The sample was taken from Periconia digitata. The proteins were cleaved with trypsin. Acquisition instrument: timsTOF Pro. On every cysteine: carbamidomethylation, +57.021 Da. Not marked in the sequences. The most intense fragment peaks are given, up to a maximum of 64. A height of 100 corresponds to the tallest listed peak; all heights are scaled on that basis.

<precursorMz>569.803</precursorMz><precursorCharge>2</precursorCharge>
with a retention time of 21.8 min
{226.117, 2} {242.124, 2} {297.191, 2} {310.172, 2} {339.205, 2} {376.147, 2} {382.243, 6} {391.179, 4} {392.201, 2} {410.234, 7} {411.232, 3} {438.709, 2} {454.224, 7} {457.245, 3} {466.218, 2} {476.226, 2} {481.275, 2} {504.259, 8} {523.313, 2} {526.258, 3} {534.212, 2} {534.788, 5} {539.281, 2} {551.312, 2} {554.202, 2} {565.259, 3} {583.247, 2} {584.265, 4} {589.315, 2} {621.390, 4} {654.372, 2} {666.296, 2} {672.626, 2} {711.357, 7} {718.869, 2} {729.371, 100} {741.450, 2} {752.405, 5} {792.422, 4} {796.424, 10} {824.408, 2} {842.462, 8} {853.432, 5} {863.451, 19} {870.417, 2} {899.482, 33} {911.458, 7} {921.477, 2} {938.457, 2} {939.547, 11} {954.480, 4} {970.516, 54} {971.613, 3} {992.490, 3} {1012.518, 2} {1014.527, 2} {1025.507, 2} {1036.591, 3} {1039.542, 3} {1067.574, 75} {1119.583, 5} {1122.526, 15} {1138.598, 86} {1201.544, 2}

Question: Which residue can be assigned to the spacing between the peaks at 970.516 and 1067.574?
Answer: A residue mass of 97.053, that of proline (P), matches the observed gap of 97.058.

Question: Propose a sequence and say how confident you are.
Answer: APAGLPQLDEK (prob. 0.99)

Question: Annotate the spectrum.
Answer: 391.179 = y3+ | 504.259 = y4+ | 729.371 = y6+ | 842.462 = y7+ | 899.482 = y8+ | 970.516 = y9+ | 1067.574 = y10+ | 410.234 = b5+ | 863.451 = b9+ | 992.490 = b10+ | 711.357 = y6-H2O+ | 382.243 = a5+ | 1138.598 = parent+ | 226.117 = internal PQ | 454.224 = internal PQLD

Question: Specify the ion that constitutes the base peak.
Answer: m/z 729.371, ion y6+, the last 6 residues (PQLDEK), charge 1+.

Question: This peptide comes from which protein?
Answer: SURF4-domain-containing protein (PDIGIT_LOCUS563, A0A9W4U3L7), residues 175 to 185.